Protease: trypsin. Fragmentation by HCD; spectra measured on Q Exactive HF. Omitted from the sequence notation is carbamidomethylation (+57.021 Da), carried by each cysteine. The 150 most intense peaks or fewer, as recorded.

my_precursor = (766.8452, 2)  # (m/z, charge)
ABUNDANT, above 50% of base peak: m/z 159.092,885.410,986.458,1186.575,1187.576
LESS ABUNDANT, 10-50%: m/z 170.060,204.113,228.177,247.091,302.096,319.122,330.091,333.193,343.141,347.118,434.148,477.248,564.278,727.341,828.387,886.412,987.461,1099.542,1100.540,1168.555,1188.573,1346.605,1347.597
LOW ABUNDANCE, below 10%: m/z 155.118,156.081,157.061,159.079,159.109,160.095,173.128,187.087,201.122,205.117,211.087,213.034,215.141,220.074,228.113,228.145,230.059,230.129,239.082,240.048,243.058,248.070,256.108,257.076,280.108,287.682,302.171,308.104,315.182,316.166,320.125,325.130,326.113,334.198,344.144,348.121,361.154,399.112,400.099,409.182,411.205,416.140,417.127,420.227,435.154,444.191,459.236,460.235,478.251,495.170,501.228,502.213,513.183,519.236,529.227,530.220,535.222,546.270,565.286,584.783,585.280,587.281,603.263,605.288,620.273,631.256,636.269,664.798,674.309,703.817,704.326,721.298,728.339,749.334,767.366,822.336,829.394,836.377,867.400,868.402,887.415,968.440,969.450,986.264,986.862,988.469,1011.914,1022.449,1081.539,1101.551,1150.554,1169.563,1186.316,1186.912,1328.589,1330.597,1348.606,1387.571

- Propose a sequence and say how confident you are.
  WCSLTGTYSGSWK
Confidence: 99%

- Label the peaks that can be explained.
  159.092: Imm-W
1186.575: y11+
986.458: y9+
885.410: y8+
1187.576: y11+ M+1
347.118: b2+
987.461: y9+ M+1
319.122: a2+
886.412: y8+ M+1
343.141: int. CSL-H2O
564.278: y5+
1099.542: y10+
1346.605: y12+
727.341: y6+
477.248: y4+
434.148: b3+
828.387: y7+
1168.555: y11-H2O+
333.193: y2+
1100.540: y10+ M+1
1188.573: y11+ M+2
160.095: Imm-W M+1
416.140: b3-H2O+
728.339: y6+ M+1
420.227: y3+
565.286: y5+ M+1
968.440: y9-H2O+
348.121: b2+ M+1
1169.563: y11-H2O+ M+1
829.394: y7+ M+1
988.469: y9+ M+2
867.400: y8-H2O+
344.144: int. CSL-H2O M+1
435.154: b3+ M+1
248.070: int. CS
529.227: b4-H2O+
320.125: a2+ M+1
361.154: int. CSL
887.415: y8+ M+2
969.450: y9-H2O+ M+1
478.251: y4+ M+1
584.783: y11-H2O++
1081.539: y10-H2O+
868.402: y8-H2O+ M+1
1328.589: y12-H2O+
459.236: y4-H2O+
173.128: int. SL-CO
585.280: y11-H2O++ M+1
546.270: y5-H2O+
1101.551: y10+ M+2
664.798: y12-H2O++
201.122: int. SL
315.182: y2-H2O+
460.235: y4-H2O+ M+1
302.171: int. SLT
220.074: int. CS-CO
230.059: int. CS-H2O
316.166: y2-NH3+
334.198: y2+ M+1